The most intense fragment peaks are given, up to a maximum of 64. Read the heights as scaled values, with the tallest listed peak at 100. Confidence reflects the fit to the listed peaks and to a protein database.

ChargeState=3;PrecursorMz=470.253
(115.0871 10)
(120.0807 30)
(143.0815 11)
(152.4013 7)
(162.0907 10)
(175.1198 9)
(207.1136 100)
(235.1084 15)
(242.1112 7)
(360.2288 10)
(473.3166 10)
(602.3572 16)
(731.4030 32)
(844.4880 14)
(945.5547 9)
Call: SFAASTLEEIGKR (99%)
Mods: none; Calculated monoisotopic mass: 1407.7358 Da; Bonds covered: 8 of 12; Stretches of unproven order: S1-F2, A3-S5, G11-K12
Marked peaks:
(115.0871 10) = int. AA-CO
(120.0807 30) = imm. F
(143.0815 11) = int. AA
(152.4013 7) = unassigned
(162.0907 10) = unassigned
(175.1198 9) = y1
(207.1136 100) = a2
(235.1084 15) = b2
(242.1112 7) = unassigned
(360.2288 10) = y3
(473.3166 10) = y4
(602.3572 16) = y5
(731.4030 32) = y6
(844.4880 14) = y7
(945.5547 9) = y8

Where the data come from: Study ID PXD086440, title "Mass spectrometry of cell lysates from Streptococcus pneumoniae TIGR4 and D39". The study covers Streptococcus pneumoniae TIGR4 and Streptococcus pneumoniae D39. Recorded for this sample: strain: D39; genotype: wild type; material: cell lysate; extract: size-exclusion fractions 4-5, >10 kDa, SDS-PAGE band. Protease used: trypsin. Mass spectrometer used: Q Exactive HF.